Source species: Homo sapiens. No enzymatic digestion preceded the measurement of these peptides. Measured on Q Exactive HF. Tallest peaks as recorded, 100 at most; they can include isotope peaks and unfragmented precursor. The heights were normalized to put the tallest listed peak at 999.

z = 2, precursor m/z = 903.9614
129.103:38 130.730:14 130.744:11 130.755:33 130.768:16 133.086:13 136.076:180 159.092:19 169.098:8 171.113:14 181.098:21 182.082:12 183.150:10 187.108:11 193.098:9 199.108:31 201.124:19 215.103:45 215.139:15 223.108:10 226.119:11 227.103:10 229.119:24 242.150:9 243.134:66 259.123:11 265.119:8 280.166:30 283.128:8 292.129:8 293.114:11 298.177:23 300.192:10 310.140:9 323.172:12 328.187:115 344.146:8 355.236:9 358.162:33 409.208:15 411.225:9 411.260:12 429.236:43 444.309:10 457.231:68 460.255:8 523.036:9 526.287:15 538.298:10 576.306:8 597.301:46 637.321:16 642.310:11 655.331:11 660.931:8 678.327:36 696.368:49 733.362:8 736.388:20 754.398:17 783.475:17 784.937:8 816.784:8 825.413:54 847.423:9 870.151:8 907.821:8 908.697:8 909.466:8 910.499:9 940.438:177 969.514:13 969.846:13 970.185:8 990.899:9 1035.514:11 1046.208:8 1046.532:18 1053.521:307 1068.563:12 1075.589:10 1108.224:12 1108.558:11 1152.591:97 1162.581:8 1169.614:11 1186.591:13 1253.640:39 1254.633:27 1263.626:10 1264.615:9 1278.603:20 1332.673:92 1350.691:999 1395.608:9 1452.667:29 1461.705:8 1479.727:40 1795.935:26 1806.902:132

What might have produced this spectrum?
VDLEPTVIDEVRTGTY (0.99)

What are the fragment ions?
182.082 = y1 +Y, 283.128 = y2 +T, 597.301 = y5 +RTG, 696.368 = y6 +V, 825.413 = y7 +E, 940.438 = y8 +D, 1053.521 = y9 +I, 1152.591 = y10 +V, 1253.640 = y11 +T, 1350.691 = y12 +P, 1479.727 = y13 +E, 215.103 = b2 +VD, 328.187 = b3 +L, 457.231 = b4 +E, 655.331 = b6 +PT, 754.398 = b7 +V, 265.119 = y2-H2O, 1035.514 = y9-H2O, 1332.673 = y12-H2O, 637.321 = b6-H2O, 736.388 = b7-H2O, 187.108 = a2, 300.192 = a3, 429.236 = a4, 171.113 = internal-PT-CO, 181.098 = internal-PT-H2O, 199.108 = internal-PT, 201.124 = internal-TV, 215.139 = internal-LE-CO, 227.103 = internal-EP, 229.119 = internal-DL, 243.134 = internal-LE, 280.166 = internal-PTV-H2O, 298.177 = internal-PTV, 344.146 = internal-DEV, 358.162 = internal-DLE, 411.260 = internal-PTVI, 526.287 = internal-PTVID, 136.076 = immonium Y, 1254.633 = y11 iso1

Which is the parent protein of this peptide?
Tubulin alpha-1A chain (TUBA1A, Q71U36), residues 68 to 83 (not unique: other genes encoding it, 2).

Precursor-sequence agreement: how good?
Calc. m/z 903.9596, error +2.0 ppm.

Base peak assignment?
The peak at m/z 1350.691 is y12: the last 12 residues (PTVIDEVRTGTY), charge 1+.

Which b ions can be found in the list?
b2, b3, b4, b6 and b7.